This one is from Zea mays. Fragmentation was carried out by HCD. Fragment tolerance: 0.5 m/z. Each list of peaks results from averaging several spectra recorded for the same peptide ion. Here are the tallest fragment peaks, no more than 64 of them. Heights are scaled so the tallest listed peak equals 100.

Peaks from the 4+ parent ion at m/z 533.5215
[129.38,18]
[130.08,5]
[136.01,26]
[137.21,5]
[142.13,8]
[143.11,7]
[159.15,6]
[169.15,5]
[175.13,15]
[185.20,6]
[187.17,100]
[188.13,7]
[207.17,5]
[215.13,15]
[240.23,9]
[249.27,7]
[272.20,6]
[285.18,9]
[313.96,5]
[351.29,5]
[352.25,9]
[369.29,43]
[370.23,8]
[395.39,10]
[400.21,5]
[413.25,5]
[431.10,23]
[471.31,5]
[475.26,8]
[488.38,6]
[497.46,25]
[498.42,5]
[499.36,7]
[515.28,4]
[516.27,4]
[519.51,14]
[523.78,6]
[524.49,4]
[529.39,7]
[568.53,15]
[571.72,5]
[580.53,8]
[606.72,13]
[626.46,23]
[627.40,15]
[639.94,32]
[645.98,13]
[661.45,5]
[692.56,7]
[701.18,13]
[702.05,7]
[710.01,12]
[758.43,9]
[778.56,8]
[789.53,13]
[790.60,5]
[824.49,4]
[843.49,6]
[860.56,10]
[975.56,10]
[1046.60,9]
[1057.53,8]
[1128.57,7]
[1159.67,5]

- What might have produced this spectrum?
  TIVDFHQMLADAYEKPPR
Match probability: 99%

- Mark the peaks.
  y1+	175.13
y2+	272.20
y3+	369.29
y3++	185.20
y4+	497.46
y4++	249.27
y5+	626.46
y6+	789.53
y6++	395.39
y7+	860.56
y8+	975.56
y8++	488.38
y9+	1046.60
y9++	523.78
y10+	1159.67
y10++	580.53
y11++	645.98
y12++	710.01
y13++	778.56
y13+++	519.51
y14+++	568.53
y15+++	606.72
y16+++	639.94
b2+	215.13
y3-H2O+	351.29
y3-NH3+	352.25
b7-NH3+	824.49
a2+	187.17
y11+++ or y7++	431.10
imm. Y	136.01
y3+ isotope	370.23
y4+ isotope	498.42
y6+ isotope	790.60

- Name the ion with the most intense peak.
  m/z: 187.17 | Ion: a2+ | Description: the first 2 residues (TI), charge 1+, minus CO

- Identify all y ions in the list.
  y1, y2, y3, y4, y5, y6, y7, y8, y9, y10, y11, y12, y13, y14, y15 and y16.

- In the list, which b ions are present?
  b2.